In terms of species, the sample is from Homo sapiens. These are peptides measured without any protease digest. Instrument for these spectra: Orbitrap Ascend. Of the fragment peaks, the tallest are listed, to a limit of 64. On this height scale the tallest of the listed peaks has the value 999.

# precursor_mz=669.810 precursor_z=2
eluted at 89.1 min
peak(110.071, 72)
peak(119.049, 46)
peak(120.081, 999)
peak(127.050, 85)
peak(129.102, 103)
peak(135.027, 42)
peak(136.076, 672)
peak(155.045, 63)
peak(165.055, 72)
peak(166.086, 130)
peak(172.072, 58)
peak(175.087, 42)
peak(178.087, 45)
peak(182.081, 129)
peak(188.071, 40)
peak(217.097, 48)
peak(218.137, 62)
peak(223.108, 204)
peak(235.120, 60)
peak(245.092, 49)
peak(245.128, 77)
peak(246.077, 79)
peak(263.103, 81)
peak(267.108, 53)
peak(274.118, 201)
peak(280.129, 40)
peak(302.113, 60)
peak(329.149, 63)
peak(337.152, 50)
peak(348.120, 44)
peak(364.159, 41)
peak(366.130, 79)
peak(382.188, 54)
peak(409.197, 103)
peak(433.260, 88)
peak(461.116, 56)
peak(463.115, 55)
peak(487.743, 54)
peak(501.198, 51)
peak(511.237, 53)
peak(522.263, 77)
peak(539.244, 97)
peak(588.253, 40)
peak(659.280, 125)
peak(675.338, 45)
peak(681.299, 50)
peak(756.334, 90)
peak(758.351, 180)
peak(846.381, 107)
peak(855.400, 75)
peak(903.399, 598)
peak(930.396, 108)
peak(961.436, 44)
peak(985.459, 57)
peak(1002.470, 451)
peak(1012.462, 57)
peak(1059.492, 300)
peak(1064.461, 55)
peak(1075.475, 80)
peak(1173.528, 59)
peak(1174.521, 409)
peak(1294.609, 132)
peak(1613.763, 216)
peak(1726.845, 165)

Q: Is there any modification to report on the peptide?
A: No, none.

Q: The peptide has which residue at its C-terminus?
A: It is phenylalanine (F).

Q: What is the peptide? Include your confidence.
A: FPHESTFGVGNF (prob. 99%)

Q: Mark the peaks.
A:
imm H	110.071
imm F	120.081
y1	166.086
internal GN	172.072
internal PH	235.120
b2	245.128
y2-17	263.103
internal HE	267.108
y2	280.129
y3	337.152
b3	382.188
b4	511.237
y10-17^2+	539.244
b6-18	681.299
b7	846.381
b8	903.399
b9	1002.470
b10	1059.492
b11	1173.528
y11-17	1174.521

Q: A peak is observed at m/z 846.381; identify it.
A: m/z 846.381, ion b7, the first 7 residues (FPHESTF), charge 1+.

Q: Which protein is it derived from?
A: Vasculin (GPBP1, Q86WP2), residues 238 to 249.

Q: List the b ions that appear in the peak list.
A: b2, b3, b4, b7, b8, b9, b10 and b11.